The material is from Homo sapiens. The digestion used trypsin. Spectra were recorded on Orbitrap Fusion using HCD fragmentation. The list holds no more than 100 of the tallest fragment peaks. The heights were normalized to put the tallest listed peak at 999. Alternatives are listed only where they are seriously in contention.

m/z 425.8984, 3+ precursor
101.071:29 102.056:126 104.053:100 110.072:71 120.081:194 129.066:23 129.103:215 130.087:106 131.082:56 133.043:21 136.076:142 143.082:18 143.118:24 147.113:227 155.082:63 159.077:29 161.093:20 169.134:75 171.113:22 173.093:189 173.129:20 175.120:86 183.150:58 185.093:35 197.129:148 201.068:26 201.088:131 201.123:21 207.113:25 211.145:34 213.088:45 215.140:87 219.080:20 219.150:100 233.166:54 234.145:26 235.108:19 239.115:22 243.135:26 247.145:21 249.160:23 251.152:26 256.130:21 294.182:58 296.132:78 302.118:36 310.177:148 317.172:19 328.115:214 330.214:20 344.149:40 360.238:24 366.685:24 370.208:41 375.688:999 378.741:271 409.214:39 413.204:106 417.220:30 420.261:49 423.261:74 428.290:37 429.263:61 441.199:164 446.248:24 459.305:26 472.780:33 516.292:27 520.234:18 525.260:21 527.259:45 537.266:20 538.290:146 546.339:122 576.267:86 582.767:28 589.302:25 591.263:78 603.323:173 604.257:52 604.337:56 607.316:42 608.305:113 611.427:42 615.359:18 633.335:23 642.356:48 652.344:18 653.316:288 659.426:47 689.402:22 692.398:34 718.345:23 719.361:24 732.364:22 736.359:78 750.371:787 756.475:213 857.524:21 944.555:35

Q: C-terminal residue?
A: Arginine (R)

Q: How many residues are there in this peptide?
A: A total of 12 residues.

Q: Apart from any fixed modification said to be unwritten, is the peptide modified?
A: No modification to report.

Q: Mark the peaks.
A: y1+ 175.120; y3+ 360.238; y4+ 459.305; y5+ 546.339; y6+ 659.426; y6++ 330.214; y7+ 756.475; y7++ 378.741; y8+ 857.524; y8++ 429.263; y9+ 944.555; y9++ 472.780; b2+ 201.088; y8-H2O++ 420.261; a2+ 173.093; Imm-E 102.056; Imm-M 104.053

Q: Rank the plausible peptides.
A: AEMSTPLSVKGR (prob. 99%)
Another precursor seems to contribute: VPDDIYK (2+, m/z 425.22): y1+ 147.113; b2+ 197.129; y2+ 310.177; y3+ 423.261; y4+ 538.290; y5+ 653.316; y6+ 750.371